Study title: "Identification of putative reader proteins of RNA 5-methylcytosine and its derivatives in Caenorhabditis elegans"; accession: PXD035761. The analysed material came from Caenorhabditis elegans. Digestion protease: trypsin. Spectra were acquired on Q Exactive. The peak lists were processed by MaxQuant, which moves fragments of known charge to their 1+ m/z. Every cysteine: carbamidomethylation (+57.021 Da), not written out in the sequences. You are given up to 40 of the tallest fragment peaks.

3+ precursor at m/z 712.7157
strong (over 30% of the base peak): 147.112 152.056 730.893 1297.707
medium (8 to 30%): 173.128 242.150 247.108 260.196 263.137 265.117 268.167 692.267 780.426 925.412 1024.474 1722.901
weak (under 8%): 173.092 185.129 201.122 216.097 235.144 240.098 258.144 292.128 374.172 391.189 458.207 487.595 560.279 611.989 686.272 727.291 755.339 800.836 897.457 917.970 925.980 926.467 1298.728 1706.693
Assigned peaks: 147.112 is y1 | 173.092 is b2 | 173.128 is internal-TV-CO | 201.122 is internal-TV | 235.144 is internal-YV-CO | 242.150 is internal-IQ | 260.196 is y2 | 263.137 is internal-YV | 268.167 is b3-H2O | 292.128 is internal-QY | 730.893 is y12²⁺ | 780.426 is y13²⁺ | 925.980 is y15²⁺ | 1297.707 is y11 | 1722.901 is y14
Possible identities:
1) ATIQYVYPQTPRTVEELK | highly likely
Molecular formula: C97H154N24O30; Bond coverage: 8 of 17; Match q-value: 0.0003; Taxon: Caenorhabditis elegans; Measured neutral mass: 2135.125 Da